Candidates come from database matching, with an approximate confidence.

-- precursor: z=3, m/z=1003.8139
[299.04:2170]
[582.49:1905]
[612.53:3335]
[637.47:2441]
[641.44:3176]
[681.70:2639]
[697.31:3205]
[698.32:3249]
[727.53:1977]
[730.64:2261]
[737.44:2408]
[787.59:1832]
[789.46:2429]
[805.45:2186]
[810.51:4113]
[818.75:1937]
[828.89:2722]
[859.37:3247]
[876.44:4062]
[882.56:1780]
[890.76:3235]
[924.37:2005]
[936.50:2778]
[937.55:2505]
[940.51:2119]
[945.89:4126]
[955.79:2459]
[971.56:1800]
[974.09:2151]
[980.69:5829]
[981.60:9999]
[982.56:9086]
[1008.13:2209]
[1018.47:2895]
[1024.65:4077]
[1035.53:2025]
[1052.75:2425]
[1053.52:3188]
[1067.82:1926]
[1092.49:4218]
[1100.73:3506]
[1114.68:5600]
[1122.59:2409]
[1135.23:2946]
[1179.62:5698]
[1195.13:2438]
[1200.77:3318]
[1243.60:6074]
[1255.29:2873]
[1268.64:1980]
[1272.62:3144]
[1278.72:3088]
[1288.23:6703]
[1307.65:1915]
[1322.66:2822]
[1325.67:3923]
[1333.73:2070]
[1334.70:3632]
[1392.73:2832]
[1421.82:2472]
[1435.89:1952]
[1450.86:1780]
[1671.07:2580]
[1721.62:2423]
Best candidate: unknown

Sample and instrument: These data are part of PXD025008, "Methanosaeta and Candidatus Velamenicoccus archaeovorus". Experimental condition: run type: fraction series; organism: Methanosaeta and Candidatus Velamenicoccus archaeovorus (enrichment culture); material: cells; medium: methanogenic medium with limonene as carbon source; fraction: gel slice 01. The digest was prepared with trypsin. These are CID spectra acquired on LTQ Orbitrap Velos. Fragment masses are of low resolution, good to about 0.5 m/z.